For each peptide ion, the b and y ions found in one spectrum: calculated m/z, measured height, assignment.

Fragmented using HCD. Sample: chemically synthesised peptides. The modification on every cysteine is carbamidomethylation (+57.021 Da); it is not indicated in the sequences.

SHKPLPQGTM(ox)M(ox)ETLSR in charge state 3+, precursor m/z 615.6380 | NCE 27
641.79 999 <y11²⁺>
225.10 721 <b2>
810.91 431 <y14²⁺>
563.33 359 <b5>
746.86 351 <y13²⁺>
752.36 300 <y6>
353.19 295 <b3>
394.72 229 <b7²⁺>
450.20 227 <y7²⁺>
1057.47 223 <y9>
473.76 187 <b9²⁺>
605.33 180 <y5>
899.40 172 <y7>
476.28 168 <y4>
500.73 156 <y8²⁺>
547.28 155 <b10²⁺>
788.44 151 <b7>
262.15 105 <y2>
529.24 105 <y9²⁺>
685.32 92 <b12²⁺>
620.79 85 <b11²⁺>
375.24 77 <y3>
330.70 68 <b6²⁺>
845.46 63 <b8>
423.24 62 <b8²⁺>
946.51 57 <b9>
1000.44 53 <y8>
175.12 41 <y1>
376.68 38 <y6²⁺>
1282.58 33 <y11>
792.38 26 <b14²⁺>
698.33 26 <y12²⁺>
1185.52 25 <y10>
593.27 20 <y10²⁺>

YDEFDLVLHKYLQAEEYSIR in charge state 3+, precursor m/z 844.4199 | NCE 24
768.89 999 <b12²⁺>
768.89 999 <y12²⁺>
825.44 955 <y13²⁺>
867.42 654 <y7>
874.97 645 <y14²⁺>
1062.56 591 <y17²⁺>
989.03 568 <y16²⁺>
931.51 563 <y15²⁺>
995.47 488 <b8>
995.48 488 <y8>
279.10 468 <b2>
868.44 438 <b14²⁺>
1127.08 429 <y18²⁺>
408.14 382 <b3>
832.92 378 <b13²⁺>
700.36 361 <y11²⁺>
796.38 318 <y6>
1184.59 305 <y19²⁺>
712.35 286 <b11²⁺>
1108.56 235 <y9>
670.24 231 <b5>
667.34 222 <y5>
538.30 215 <y4>
882.39 208 <b7>
997.48 160 <b16²⁺>
1271.63 152 <y10>
783.32 150 <b6>
1132.53 117 <b9>
175.12 103 <y1>
932.96 101 <b15²⁺>
555.21 95 <b4>
375.24 86 <y3>
630.82 59 <b10²⁺>
1536.77 56 <b12>
1536.78 56 <y12>
1260.63 55 <b10>
1399.72 52 <y11>
498.24 47 <y8²⁺>
554.79 38 <y9²⁺>
636.32 32 <y10²⁺>
1079.01 28 <b17²⁺>
1423.69 25 <b11>
288.20 17 <y2>

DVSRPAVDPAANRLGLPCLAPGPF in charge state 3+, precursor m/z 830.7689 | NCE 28
1037.55 999 <b20²⁺>
417.21 998 <y4>
263.14 761 <y2>
840.42 417 <b8>
320.16 239 <y3>
816.94 217 <b16²⁺>
1002.03 115 <b19²⁺>
488.25 84 <y5>
1114.58 75 <b22²⁺>
945.49 55 <b18²⁺>
858.42 43 <y8>
458.24 42 <b4>
760.40 34 <b15²⁺>
675.35 31 <b13²⁺>
725.39 24 <b7>
731.89 16 <b14²⁺>
706.38 15 <y13²⁺>
1028.52 9 <y10>
1008.51 9 <b10>
469.24 9 <b9²⁺>
937.47 8 <b9>
166.09 7 <y1>
215.10 7 <b2>
1017.04 6 <y20²⁺>
1079.55 6 <b11>
971.50 6 <y9>
555.29 6 <b5>
626.33 5 <b6>
601.33 4 <y6>
865.47 4 <b17²⁺>

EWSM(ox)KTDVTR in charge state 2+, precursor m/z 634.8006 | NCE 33
591.31 999 <y5>
719.40 666 <y6>
477.24 586 <y8²⁺>
375.24 577 <y3>
953.47 494 <y8>
175.12 355 <y1>
490.26 309 <y4>
570.28 295 <y9²⁺>
866.44 169 <y7>
276.17 144 <y2>
316.13 142 <b2>
433.72 118 <y7²⁺>
360.21 95 <y6²⁺>
403.16 88 <b3>
894.37 35 <b7>

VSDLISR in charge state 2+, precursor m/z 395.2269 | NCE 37
488.32 999 <y4>
690.38 962 <y6>
603.35 501 <y5>
175.12 444 <y1>
375.24 329 <y3>
262.15 270 <y2>
187.11 132 <b2>
302.13 69 <b3>
244.66 3 <y4²⁺>

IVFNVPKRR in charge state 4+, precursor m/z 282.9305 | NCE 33
175.12 999 <y1>
278.69 877 <y4²⁺>
186.13 655 <y4³⁺>
458.78 607 <y7²⁺>
556.37 531 <y4>
385.24 352 <y6²⁺>
328.22 207 <y5²⁺>
219.15 190 <y5³⁺>
213.16 102 <b2>
331.22 57 <y2>
230.16 39 <y3²⁺>
769.48 35 <y6>
655.44 31 <y5>

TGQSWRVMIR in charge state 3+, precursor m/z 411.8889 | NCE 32
566.81 999 <y9²⁺>
474.27 462 <y7²⁺>
538.30 375 <y8²⁺>
175.12 276 <y1>
518.31 123 <y4>
159.08 119 <b2>
430.75 98 <y6²⁺>
419.24 78 <y3>
288.20 48 <y2>
337.71 40 <y5²⁺>
287.14 13 <b3>
947.52 11 <y7>
674.41 4 <y5>
408.21 4 <b7²⁺>
374.17 4 <b4>

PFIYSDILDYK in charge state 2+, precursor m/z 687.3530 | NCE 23
245.13 999 <b2>
1016.49 585 <y8>
1129.58 552 <y9>
358.21 505 <b3>
310.18 331 <y2>
853.43 326 <y7>
147.11 298 <y1>
565.29 273 <y9²⁺>
766.40 206 <y6>
521.28 189 <b4>
1276.65 116 <y10>
638.83 112 <y10²⁺>
608.31 97 <b5>
538.29 93 <y4>